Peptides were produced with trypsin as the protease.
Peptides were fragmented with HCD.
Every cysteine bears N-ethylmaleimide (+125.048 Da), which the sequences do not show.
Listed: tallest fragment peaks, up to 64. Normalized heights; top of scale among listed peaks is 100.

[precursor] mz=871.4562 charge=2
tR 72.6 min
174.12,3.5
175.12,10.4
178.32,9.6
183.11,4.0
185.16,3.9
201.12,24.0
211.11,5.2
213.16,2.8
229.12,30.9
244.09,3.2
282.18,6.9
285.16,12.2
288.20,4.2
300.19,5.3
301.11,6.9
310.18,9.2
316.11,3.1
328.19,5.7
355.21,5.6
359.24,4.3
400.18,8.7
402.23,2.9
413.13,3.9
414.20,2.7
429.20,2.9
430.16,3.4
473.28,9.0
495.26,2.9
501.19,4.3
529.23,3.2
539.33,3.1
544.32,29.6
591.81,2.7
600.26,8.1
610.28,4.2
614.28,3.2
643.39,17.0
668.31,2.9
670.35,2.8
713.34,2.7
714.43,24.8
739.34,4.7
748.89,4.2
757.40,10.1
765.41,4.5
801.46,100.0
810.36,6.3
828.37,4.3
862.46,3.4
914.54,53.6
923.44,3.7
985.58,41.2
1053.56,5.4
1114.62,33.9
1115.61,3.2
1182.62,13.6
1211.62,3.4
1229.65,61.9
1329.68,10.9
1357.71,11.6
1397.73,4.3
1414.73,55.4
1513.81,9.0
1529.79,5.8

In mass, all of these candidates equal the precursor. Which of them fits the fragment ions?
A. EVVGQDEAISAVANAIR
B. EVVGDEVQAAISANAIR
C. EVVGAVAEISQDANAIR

A, peptide EVVGQDEAISAVANAIR. In terms of matched b and y ions, the counts are 19 for A, 11 for B and 11 for C.

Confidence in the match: 99%
Matched peaks: 801.46 y8; 1229.65 y12; 1414.73 y14; 914.54 y9; 985.58 y10; 1114.62 y11; 229.12 b2; 544.32 y5; 714.43 y7; 201.12 a2; 643.39 y6; 285.16 int VGQ; 1357.71 y13; 175.12 y1; 757.40 y15^2; 310.18 b3-H2O; 473.28 y4; 1513.81 y15; 400.18 int VGQD; 301.11 int GQD; 810.36 b8-H2O; 328.19 b3; 300.19 a3; 211.11 b2-H2O; 359.24 y3; 828.37 b8; 748.89 y15-NH3^2; 288.20 y2; 610.28 b6-H2O; 923.44 b9-H2O; 430.16 int GQDE; 862.46 precursor-H2O^2; 244.09 int QD; 316.11 int DEA; 495.26 b5-H2O; 429.20 int DEAI; 670.35 y13-H2O^2